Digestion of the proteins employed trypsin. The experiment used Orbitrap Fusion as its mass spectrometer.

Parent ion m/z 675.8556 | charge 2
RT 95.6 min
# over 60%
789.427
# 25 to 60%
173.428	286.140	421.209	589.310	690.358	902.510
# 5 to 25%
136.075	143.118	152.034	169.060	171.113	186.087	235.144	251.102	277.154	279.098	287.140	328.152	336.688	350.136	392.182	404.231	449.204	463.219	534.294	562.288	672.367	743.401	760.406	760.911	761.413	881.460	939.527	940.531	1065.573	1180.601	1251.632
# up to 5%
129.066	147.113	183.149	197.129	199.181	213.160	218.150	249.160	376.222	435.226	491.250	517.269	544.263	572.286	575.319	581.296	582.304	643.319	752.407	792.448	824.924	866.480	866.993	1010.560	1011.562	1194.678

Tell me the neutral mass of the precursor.
(m/z − 1.00728) × 2 = 1349.697 Da.

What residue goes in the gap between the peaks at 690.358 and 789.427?
The gap equals 99.069 and corresponds to valine (V), which has a residue mass of 99.068.

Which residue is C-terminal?
Lysine [K].

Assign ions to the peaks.
136.075 (immonium Y); 143.118 (a(2)); 147.113 (y(1)); 171.113 (b(2)); 186.087 (int(GQ)); 213.160 (int(IV)); 218.150 (y(2)); 249.160 (int(YI-28)); 251.102 (int(DY-28)); 277.154 (int(YI)); 279.098 (int(DY)); 286.140 (b(3)); 350.136 (int(ADY)); 376.222 (int(YIV)); 392.182 (int(DYI)); 404.231 (y(3)); 421.209 (a(4)); 449.204 (b(4)); 463.219 (int(ADYI)); 491.250 (int(DYIV)); 534.294 (a(5)); 562.288 (b(5)); 572.286 (y(5)-17); 589.310 (y(5)); 690.358 (y(6)); 789.427 (y(7)); 902.510 (y(8)); 1065.573 (y(9)); 1180.601 (y(10)); 1251.632 (y(11))

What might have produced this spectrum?
1. VADYIVTGQWAK | 0.99

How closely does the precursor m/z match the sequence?
Calculated m/z 675.8563 implies an error of -1.0 ppm.

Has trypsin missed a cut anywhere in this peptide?
No site was missed.

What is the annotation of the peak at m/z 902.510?
For m/z 902.510, the assignment is y(8): the last 8 residues (IVTGQWAK), charge 1+.